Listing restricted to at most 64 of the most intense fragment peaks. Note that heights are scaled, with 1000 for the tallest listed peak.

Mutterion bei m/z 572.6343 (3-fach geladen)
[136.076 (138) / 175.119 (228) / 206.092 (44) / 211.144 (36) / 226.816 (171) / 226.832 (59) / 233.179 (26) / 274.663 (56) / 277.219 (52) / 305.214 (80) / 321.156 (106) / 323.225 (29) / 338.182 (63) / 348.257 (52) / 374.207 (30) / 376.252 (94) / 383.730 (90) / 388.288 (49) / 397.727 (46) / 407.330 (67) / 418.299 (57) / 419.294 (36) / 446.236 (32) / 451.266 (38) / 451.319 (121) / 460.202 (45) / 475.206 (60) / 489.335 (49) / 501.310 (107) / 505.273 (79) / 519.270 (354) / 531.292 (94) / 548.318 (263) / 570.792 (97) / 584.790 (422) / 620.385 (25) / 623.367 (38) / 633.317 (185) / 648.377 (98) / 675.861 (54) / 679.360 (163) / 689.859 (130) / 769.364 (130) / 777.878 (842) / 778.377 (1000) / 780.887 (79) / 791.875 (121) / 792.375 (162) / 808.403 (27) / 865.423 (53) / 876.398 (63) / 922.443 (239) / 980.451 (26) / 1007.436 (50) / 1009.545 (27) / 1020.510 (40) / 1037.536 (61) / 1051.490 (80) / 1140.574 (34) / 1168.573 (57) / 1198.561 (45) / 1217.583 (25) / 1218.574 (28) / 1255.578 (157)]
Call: (+304.21)-RGFEGGQ(+0.98)MPLYR
Certainty: 0.99
Lower-ranked matches: none found
Mods: a TMTpro tag on the N-terminus and deamidation on Q7; Intensity explained: 47%; Cleavages seen: 11 of 11; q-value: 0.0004; Observed mass: 1714.881 Da; Order not fixed by the main ion series: none
Fragment ions: 136.076 Imm-Y, 175.119 y1, 211.144 int. PL, 274.663 y4++, 305.214 whole tag, 321.156 y2-NH3, 338.182 y2, 374.207 int. PLY, 397.727 b4++, 446.236 b6-NH3++, 451.266 y3, 501.310 b2-NH3, 519.270 b7++, 531.292 y4-NH3, 548.318 y4, 584.790 b8++, 633.317 b9++, 648.377 b3-NH3, 679.360 y5, 689.859 b10++, 808.403 y6, 865.423 y7, 922.443 y8, 1020.510 b7-NH3, 1037.536 b7, 1051.490 y9, 1140.574 a8, 1168.573 b8, 1198.561 y10, 1255.578 y11

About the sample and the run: Proteolytic enzyme: trypsin. These spectra were measured on Orbitrap Fusion Lumos.